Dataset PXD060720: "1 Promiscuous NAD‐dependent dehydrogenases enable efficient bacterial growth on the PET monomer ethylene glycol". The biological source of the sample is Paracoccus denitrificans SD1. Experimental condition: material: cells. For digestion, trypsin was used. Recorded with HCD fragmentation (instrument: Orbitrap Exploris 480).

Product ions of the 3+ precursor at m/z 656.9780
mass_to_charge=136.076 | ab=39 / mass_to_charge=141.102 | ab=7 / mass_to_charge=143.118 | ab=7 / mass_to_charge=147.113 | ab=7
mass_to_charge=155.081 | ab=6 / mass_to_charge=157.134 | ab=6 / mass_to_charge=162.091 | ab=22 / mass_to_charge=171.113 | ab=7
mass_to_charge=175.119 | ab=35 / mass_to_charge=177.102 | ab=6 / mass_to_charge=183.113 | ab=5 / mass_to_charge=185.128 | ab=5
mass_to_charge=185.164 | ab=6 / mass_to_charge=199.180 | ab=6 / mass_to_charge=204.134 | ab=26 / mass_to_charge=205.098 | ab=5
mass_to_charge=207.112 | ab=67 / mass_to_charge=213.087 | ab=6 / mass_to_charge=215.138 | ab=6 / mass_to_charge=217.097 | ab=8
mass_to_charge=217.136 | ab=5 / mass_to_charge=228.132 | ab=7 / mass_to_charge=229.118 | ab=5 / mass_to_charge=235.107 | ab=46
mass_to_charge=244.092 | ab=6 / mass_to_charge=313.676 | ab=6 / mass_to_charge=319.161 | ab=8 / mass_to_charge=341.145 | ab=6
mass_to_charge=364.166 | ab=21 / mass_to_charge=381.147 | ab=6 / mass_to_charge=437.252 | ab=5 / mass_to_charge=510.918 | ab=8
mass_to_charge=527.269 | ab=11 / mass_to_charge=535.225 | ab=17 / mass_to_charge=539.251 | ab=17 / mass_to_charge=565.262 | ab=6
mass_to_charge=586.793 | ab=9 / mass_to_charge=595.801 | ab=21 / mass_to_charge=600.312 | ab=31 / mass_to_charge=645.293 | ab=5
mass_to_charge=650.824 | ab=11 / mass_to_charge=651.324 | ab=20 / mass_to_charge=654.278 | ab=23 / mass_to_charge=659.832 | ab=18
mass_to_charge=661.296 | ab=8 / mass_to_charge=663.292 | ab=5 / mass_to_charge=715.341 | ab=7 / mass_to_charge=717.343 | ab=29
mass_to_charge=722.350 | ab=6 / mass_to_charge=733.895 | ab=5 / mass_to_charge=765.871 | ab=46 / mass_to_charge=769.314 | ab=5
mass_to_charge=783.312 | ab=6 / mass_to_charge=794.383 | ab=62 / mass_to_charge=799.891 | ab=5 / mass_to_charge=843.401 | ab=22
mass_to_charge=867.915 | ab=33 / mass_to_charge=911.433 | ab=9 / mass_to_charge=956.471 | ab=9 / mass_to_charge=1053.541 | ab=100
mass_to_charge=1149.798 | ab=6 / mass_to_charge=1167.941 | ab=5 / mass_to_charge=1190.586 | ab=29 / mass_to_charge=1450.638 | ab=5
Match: FSFGPN[+0.9840]QHPIQDYYVR (prob. 99%)
Formula: C92H125N23O26; Calculated mass: 1967.9166 Da; Precursor mass error: -2.3 ppm; Bond coverage: 14 of 15; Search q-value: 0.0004; Taxon: Paracoccus denitrificans; Neutral mass: 1967.912 Da
Labelled peaks: 136.076: imm Y | 155.081: int(GP) | 175.119: y1 | 177.102: int(FG-CO) | 205.098: int(FG) | 207.112: a2 | 213.087: int(PN[+0.9840]) | 217.097: b2-H2O | 235.107: b2 | 244.092: int(N[+0.9840]Q) | 341.145: int(PN[+0.9840]Q) | 364.166: b3-H2O | 437.252: y3 | 527.269: y8(2+) | 586.793: y9-H2O(2+) | 595.801: y9(2+) | 600.312: y4 | 650.824: y10-H2O(2+) | 651.324: y10-NH3(2+) | 659.832: y10(2+) | 715.341: y5 | 717.343: y11(2+) | 765.871: y12(2+) | 794.383: y13(2+) | 843.401: y6 | 867.915: y14(2+) | 911.433: y15(2+) | 956.471: y7 | 1053.541: y8 | 1190.586: y9